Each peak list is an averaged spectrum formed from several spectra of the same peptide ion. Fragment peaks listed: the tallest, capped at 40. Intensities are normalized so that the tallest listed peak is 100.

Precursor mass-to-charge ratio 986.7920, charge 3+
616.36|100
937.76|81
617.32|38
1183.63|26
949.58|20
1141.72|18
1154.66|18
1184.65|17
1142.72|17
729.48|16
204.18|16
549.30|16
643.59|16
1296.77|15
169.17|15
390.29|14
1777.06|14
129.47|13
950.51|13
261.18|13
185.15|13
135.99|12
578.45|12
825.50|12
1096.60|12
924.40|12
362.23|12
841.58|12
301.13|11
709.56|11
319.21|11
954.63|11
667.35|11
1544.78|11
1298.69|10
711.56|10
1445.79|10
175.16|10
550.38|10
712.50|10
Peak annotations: 204.18 [y2 +GK]; 261.18 [y3 +G]; 390.29 [y4 +E]; 616.36 [y6 +PE]; 729.48 [y7 +I]; 949.58 [y9 +GY]; 1096.60 [y10 +F]; 1183.63 [y11 +S]; 825.50 [b7]; 954.63 [b8 +E]; 1154.66 [b10 +TV]; 1298.69 [b12 +SG]; 1445.79 [b13 +F]; 1544.78 [b14 +V]; 617.32 [y6 13C]; 950.51 [y9 13C]; 1184.65 [y11 13C]
Match: IPEGHQYETVSGFVC(cam)ASFGYIPEEGGK - 99%
Molecular formula: C133H192N32O43S
Calculated mass: 2957.3542 Da
Residues whose order the peaks leave open: I1-Y7, T9-V10, S11-G12, C15-A16, G19-Y20, P22-E23, G26-K27

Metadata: The sample originates from Zea mays. The method of fragmentation was HCD. Fragments were measured at unit resolution, so match them within 0.5 m/z.